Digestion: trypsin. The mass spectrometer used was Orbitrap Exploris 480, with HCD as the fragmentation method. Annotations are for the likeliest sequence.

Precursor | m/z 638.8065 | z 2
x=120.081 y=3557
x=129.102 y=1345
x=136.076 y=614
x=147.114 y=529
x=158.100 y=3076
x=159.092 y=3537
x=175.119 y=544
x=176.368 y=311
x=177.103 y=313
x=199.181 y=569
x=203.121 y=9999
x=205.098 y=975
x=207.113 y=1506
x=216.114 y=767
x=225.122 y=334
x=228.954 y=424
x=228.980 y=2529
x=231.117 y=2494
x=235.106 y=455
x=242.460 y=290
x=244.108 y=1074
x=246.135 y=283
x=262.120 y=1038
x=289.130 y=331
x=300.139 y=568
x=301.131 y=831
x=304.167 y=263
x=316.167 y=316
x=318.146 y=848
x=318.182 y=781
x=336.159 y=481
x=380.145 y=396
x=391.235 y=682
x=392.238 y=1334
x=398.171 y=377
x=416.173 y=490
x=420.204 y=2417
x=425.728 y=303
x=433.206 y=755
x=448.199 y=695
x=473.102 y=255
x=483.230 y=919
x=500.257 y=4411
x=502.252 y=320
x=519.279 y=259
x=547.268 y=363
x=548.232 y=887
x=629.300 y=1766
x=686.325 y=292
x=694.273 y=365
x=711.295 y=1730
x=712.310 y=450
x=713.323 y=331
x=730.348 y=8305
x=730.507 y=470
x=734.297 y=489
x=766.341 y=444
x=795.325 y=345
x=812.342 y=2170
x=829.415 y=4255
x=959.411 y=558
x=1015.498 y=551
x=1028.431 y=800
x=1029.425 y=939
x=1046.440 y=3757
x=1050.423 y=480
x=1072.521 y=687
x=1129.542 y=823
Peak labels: 120.081 [immonium F], 159.092 [immonium W], 175.119 [y1], 177.103 [a2], 205.098 [b2], 244.108 [b3-H2O], 262.120 [b3], 301.131 [int. GGW], 420.204 [a4], 448.199 [b4], 483.230 [y4-NH3], 500.257 [y4], 547.268 [b5], 629.300 [y5], 713.323 [y6-NH3], 730.348 [y6], 829.415 [y7], 1015.498 [y8], 1072.521 [y9], 1129.542 [y10]
Candidate: FGGWVTEPNNR (confident)
Modifications: none | Calculated monoisotopic mass: 1275.5996 Da | Mass error: -0.9 ppm | Matched intensity: 44% | Neutral mass: 1275.598 Da
Apparently also in the isolation window: MVSFTYDDNGK [z=2] - 147.114 [y1], 231.117 [b2], 433.206 [y4], 548.232 [y5], 711.295 [y6], 812.342 [y7], 959.411 [y8], 1046.440 [y9]